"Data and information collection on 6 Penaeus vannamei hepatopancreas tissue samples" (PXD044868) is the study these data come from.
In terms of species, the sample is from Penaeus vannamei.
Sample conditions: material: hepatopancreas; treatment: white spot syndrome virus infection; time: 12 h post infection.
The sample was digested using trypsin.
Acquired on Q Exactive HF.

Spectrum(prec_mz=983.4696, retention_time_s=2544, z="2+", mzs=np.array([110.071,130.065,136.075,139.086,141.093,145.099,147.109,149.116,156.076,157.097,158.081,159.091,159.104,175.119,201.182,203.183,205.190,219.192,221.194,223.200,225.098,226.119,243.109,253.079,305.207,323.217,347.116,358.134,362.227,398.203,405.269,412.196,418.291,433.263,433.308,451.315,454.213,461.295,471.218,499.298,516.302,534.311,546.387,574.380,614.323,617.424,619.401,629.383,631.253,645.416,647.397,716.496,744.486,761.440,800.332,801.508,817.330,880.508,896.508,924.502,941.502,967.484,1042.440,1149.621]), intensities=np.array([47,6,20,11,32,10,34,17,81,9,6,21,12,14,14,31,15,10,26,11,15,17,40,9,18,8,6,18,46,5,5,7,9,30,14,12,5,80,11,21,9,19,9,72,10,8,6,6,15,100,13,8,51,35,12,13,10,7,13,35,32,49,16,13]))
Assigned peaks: y1 +H = 156.076, y2 +S = 243.109, y3 +D = 358.134, y4 +L = 471.218, y5 +C[Carbamidomethyl] = 631.253, y6 +W = 817.330, y8 +PQ = 1042.440, b1 +[iTRAQ8plex]-Q = 433.263, b2 +T = 534.311, b3 +I = 647.397, b4 +N = 761.440, b5 +Y = 924.502, b7 +PQ = 1149.621, y2-H2O = 225.098, b2-H2O = 516.302, b3-H2O = 629.383, a1 = 405.269, a3 = 619.401, a5 = 896.508, internal PQW = 412.196, internal PQWC[Carbamidomethyl]LD = 800.332, H immonium = 110.071, Y immonium = 136.075, W immonium = 159.091
Rank 1: [iTRAQ8plex]-QTINYPQWC[Carbamidomethyl]LDSH (0.99)
Modified residues: an iTRAQ 8-plex tag on the N-terminus and carbamidomethylation on C9
Elemental formula: C80[13C]7H128N23[15N]O26S
Calculated monoisotopic mass: 1964.9358 Da
Precursor error: -5.6 ppm
Share of listed intensity explained: 36%
Bond coverage: 11 of 12
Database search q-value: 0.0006
Protein: Metalloendopeptidase (C7M84_021846, A0A423S926)
Position in protein: 136-148
Observed mass: 1964.925 Da
Cleavage: one end was not made by the enzyme
Order not fixed by the main ion series: P6-Q7